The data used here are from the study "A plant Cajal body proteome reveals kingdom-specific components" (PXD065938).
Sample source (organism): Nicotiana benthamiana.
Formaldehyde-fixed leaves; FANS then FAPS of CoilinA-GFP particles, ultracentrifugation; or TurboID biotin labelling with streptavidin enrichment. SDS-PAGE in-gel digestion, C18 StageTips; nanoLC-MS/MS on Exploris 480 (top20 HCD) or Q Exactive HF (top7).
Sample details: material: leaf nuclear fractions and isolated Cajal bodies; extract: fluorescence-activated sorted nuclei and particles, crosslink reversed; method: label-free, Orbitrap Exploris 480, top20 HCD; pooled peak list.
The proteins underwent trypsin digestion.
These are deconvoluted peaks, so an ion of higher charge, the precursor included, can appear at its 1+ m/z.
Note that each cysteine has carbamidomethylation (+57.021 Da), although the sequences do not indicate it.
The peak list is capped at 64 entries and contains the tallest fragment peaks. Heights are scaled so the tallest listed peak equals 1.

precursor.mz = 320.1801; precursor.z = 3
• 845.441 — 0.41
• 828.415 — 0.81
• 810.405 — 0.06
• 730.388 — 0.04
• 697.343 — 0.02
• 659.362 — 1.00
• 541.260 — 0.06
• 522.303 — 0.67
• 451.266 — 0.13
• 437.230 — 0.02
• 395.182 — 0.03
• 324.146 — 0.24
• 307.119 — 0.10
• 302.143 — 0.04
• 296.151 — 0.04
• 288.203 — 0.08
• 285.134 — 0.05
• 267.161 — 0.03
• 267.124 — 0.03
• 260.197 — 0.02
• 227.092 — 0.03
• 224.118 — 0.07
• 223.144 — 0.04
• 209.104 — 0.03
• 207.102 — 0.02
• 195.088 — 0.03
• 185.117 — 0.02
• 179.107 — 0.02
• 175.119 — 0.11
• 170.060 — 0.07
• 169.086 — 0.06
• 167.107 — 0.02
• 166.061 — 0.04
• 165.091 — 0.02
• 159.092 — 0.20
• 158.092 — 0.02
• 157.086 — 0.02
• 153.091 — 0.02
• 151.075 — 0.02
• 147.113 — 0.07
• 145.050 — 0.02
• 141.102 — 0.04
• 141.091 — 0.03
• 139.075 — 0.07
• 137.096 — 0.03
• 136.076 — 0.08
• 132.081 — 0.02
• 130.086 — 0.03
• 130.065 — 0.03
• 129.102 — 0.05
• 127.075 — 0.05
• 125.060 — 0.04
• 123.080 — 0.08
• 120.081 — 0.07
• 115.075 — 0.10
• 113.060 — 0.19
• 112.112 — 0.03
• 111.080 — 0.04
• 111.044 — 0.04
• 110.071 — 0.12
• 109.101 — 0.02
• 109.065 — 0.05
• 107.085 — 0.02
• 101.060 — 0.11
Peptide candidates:
- LWHAYLR (probable, 95%)
- WIHAYIR (outside chance, 5%)
More than one peptide fits the precursor and some of the fragments.
PTMs: none
Molecular formula: C47H67N13O9
Precursor mass error: -0.0 ppm
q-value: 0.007
Order not fixed by the main ion series: none
Fragment annotation (first sequence): 659.362 y5 | 828.415 y6-NH3 | 522.303 y4 | 845.441 y6 | 324.146 internal-WH | 159.092 W immonium | 451.266 y3 | 110.071 H immonium | 175.119 y1 | 288.203 y2 | 136.076 Y immonium | 296.151 internal-WH-CO | 209.104 internal-HA | 395.182 internal-WHA | 437.230 b3 | 158.092 y1-NH3